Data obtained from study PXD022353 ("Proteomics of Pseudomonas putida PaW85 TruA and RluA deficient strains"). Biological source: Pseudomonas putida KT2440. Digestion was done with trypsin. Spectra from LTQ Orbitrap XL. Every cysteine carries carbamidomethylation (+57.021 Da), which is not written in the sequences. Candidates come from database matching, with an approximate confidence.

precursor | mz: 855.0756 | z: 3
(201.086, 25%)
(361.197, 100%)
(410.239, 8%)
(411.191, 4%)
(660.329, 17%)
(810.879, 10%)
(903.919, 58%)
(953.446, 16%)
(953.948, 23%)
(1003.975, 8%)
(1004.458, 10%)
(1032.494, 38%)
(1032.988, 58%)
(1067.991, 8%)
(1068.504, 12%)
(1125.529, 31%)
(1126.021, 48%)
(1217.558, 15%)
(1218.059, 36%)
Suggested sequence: EAIDAGTVWWDGELFSGRPDWR
Match probability: 0.90
Molecular formula: C117H163N31O35
Monoisotopic mass: 2562.1928 Da
Explained intensity: 85%
Cleavages seen: 11 of 21
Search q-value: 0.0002
Measured neutral mass: 2562.205 Da
Residues whose order the peaks leave open: W10-D11, G12-D20, W21-R22
Interpreted peaks: 361.197: y2, 660.329: y11^2, 810.879: y13^2, 903.919: y14^2, 953.446: y15^2, 1003.975: y16^2, 1032.494: y17^2, 1067.991: y18^2, 1125.529: y19^2, 1217.558: y21^2, 201.086: b2, 411.191: b4-H2O, 953.948: y15^2 iso1, 1032.988: y17^2 iso1, 1218.059: y21^2 iso1